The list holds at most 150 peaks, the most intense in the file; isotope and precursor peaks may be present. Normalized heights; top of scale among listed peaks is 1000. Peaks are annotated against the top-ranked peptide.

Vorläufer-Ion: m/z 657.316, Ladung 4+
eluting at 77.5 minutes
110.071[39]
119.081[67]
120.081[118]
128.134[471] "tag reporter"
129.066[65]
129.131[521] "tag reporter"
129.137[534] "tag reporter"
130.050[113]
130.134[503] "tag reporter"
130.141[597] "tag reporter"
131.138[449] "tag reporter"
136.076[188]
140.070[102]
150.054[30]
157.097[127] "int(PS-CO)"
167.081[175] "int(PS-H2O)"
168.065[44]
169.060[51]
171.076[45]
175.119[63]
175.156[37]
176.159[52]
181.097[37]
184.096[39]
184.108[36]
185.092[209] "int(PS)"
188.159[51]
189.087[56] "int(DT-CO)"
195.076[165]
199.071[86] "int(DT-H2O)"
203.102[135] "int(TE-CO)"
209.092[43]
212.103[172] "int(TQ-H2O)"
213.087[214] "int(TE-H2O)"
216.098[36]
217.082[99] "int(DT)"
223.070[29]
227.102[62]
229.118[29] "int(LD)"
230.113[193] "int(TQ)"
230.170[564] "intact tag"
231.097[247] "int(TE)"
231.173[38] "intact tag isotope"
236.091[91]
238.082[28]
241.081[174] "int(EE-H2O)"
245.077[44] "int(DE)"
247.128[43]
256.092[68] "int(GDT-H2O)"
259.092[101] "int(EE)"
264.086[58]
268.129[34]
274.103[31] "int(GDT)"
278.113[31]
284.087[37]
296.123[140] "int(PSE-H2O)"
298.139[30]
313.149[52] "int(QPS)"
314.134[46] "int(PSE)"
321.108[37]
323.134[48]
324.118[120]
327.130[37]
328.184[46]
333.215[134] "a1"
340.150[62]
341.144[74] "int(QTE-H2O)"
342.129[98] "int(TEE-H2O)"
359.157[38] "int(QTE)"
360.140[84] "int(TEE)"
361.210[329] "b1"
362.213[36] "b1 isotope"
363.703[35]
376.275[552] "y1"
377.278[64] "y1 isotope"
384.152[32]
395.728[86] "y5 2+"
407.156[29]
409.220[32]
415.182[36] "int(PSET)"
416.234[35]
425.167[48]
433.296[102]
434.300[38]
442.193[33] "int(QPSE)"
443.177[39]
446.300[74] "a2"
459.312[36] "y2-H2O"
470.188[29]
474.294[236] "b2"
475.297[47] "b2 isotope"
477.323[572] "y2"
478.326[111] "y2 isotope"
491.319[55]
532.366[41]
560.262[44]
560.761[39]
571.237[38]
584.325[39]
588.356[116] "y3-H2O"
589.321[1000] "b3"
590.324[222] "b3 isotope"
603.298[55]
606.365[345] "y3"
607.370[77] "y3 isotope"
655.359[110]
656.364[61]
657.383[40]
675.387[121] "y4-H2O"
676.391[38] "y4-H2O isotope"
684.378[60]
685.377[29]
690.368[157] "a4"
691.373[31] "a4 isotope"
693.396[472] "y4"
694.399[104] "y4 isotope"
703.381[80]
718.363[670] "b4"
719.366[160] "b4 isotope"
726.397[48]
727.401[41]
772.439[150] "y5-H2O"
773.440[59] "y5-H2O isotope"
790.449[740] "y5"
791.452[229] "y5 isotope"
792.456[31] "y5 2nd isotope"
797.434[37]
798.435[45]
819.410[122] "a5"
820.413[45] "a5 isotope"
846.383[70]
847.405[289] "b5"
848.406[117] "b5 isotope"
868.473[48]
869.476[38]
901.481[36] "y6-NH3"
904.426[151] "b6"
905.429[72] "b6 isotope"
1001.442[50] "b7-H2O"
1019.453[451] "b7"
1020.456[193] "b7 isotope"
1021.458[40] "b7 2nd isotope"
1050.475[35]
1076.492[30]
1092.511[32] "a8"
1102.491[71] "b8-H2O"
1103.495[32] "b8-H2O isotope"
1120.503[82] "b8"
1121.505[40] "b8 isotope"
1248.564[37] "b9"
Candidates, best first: {"[+229.1629]-MLDEEGDTQTEETQPSETK[+229.1629]": "firm, 99%"}
PTMs: a TMT 6/10/11-plex tag on the N-terminus and a TMT 6/10/11-plex tag on K19; Molecular formula: C102[13C]8H178N24[15N]2O45S; Explained intensity: 80%; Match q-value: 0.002; From protein: Eukaryotic translation initiation factor 2 subunit 2 (EIF2S2, P20042); Position in protein: 24-42; Protein's organism: Homo sapiens; Measured neutral mass: 2625.235 Da; Termini: one end was not made by the enzyme; Order not fixed by the main ion series: T10-Q14

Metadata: Organism: Homo sapiens. The proteins had been digested by trypsin. Instrument | Q Exactive.